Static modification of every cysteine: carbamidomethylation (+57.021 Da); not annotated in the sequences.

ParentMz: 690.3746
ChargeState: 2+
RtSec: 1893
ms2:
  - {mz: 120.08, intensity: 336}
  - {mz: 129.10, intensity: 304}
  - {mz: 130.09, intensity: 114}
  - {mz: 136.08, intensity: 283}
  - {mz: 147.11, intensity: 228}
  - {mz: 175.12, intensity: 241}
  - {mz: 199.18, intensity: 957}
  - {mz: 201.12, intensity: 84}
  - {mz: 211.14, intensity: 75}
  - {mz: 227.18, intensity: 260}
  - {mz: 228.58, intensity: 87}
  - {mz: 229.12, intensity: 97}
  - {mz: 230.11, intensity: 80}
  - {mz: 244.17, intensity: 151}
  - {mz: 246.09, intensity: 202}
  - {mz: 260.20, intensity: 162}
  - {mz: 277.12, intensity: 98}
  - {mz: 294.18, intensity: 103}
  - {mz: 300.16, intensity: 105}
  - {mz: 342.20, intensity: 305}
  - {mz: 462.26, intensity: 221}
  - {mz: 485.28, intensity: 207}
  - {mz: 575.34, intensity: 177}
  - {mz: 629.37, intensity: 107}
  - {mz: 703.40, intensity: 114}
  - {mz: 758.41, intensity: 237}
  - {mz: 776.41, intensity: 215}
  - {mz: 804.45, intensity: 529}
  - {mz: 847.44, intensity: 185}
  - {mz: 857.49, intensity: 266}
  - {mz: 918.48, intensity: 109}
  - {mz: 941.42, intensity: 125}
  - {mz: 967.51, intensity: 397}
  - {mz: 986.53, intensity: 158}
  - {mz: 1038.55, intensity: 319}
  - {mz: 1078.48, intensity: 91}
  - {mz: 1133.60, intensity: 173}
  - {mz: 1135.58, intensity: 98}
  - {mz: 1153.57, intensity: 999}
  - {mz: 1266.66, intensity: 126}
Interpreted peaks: y10 = 1153.57 | a2 = 199.18 | y7 = 804.45 | y8 = 967.51 | y9 = 1038.55 | b3 = 342.20 | y1-H2O = 129.10 | Imm-Y = 136.08 | b2 = 227.18 | y1 = 147.11 | y4 = 462.26 | y5 = 575.34 | y2 = 260.20 | y11 = 1266.66 | y6 = 703.40 | y1-NH3 = 130.09 | int. LDA = 300.16 | int. LD = 229.12 | int. IS = 201.12 | int. TQ = 230.11
Top candidate: LLDAYTQISDLK
Match confidence: 99%
Modifications: none
Share of listed intensity explained: 64%
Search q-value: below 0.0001
From protein: M-phase phosphoprotein 9 (MPHOSPH9, Q99550)
Position in protein: 773-784
Residues whose order the peaks leave open: S9-D10

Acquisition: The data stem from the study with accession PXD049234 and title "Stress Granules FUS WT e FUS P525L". The biological material was derived from Homo sapiens. The sample: material: stress granule immunoprecipitate; genotype: FUS wild type; treatment: anti-GFP pull-down (GFP-G3BP1); stress: sodium arsenite 0.5 mM. The protein sample was treated with trypsin for digestion. The measurements used Orbitrap Exploris 480 as the mass spectrometer and HCD for fragmentation.